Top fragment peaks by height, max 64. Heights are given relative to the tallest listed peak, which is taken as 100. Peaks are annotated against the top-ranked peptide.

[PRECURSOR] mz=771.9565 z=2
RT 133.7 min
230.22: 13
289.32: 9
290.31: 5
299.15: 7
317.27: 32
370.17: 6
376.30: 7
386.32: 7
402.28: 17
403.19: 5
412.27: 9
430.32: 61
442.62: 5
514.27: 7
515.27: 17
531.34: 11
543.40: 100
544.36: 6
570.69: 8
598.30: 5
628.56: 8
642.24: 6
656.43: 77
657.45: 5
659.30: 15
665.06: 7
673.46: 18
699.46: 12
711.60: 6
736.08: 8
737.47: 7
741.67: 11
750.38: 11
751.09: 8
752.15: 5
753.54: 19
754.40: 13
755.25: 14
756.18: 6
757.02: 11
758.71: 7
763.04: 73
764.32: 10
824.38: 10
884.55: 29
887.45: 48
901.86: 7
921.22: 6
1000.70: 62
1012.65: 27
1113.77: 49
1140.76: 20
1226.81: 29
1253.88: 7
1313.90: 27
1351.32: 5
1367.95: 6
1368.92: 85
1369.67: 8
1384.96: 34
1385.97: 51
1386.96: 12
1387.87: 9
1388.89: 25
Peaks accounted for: y4 = 531.34, y5 = 659.30, y7 = 887.45, y8 = 1000.70, y9 = 1113.77, y10 = 1226.81, b1 = 317.27, b2 = 430.32, b3 = 543.40, b4 = 656.43, b6 = 884.55, b7 = 1012.65, b8 = 1140.76, b9 = 1253.88, b10 = 1368.92, y3-NH3 = 386.32, y4-NH3 = 514.27, b2-H2O = 412.27, b5-H2O = 753.54, a1 = 289.32, a2 = 402.28, a3 = 515.27, a4 = 628.56, prec-H2O++ = 763.04, b3 13C = 544.36, b4 13C = 657.45
Rank 1: [TMT6plex]-SLLLDLQQLDR, very strong
Precursor error: +0.3 ppm
Share of listed intensity explained: 66%
Bonds covered: 9 of 10
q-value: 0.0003
Protein: Neuroblastoma-amplified sequence (PAPYR_3688, A0ABQ8UM75)
Position in protein: 1423-1433

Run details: Biological source: Paratrimastix pyriformis. The sample: material: cells; tmt channels: differential centrifugation subcellular fractions (LOPIT). The sample was digested using trypsin. Acquisition: CID on Orbitrap Fusion. Fragment tolerance: 0.5 m/z.